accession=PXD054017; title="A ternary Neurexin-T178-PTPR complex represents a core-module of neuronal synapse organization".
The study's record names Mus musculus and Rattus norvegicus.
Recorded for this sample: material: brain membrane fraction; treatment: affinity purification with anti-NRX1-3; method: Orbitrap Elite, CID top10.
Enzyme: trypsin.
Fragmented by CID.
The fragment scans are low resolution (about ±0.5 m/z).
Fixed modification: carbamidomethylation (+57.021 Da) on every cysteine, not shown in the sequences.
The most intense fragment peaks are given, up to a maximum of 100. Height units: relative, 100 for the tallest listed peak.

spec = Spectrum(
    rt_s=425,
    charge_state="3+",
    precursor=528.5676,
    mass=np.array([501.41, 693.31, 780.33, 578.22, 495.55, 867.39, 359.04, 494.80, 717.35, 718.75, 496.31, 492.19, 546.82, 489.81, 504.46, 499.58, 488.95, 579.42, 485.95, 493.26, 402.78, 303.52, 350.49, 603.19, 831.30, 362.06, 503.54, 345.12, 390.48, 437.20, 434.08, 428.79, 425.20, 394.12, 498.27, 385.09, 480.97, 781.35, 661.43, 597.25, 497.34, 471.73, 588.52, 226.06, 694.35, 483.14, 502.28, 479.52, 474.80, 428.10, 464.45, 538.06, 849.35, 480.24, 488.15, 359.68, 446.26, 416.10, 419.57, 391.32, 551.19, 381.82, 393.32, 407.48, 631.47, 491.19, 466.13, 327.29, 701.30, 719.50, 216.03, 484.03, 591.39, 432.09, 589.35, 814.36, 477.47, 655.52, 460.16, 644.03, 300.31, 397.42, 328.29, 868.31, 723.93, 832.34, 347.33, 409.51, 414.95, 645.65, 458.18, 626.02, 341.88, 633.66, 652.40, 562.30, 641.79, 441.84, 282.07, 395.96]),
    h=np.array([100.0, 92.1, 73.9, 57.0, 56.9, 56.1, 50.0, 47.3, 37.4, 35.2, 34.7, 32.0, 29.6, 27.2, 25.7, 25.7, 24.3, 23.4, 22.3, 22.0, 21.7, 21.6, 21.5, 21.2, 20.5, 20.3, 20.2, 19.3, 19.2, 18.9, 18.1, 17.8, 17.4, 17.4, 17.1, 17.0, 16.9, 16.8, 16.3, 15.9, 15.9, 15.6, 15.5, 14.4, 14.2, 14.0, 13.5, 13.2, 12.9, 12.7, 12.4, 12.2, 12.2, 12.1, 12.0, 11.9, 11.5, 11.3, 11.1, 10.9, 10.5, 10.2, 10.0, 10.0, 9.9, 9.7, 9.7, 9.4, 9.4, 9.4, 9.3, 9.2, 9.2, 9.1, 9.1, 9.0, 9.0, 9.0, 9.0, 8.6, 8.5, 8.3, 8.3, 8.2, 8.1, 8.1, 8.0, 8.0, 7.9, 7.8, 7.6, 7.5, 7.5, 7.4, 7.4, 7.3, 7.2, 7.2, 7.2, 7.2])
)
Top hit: M(+15.99)DKTPQSSDSENTK (very strong, 99%)
Elemental formula: C61H102N18O29S; Monoisotopic mass: 1582.6781 Da; Precursor error: +1.8 ppm; Matched intensity: 36%; Cleavages seen: 10 of 13; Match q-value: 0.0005; Observed mass: 1582.681 Da; Stretches of unproven order: E11-K14
Identified fragments:
- 491.19: y(4)
- 578.22: y(5)
- 693.31: y(6)
- 780.33: y(7)
- 867.39: y(8)
- 498.27: y(9)++
- 546.82: y(10)++
- 597.25: y(11)++
- 661.43: y(12)++
- 718.75: y(13)++
- 492.19: b(4)
- 717.35: b(6)
- 359.04: b(6)++
- 402.78: b(7)++
- 446.26: b(8)++
- 652.40: y(12)-H2O++
- 494.80: b(9)-H2O++
- 579.42: y(5) M+1
- 694.35: y(6) M+1
- 781.35: y(7) M+1
- 868.31: y(8) M+1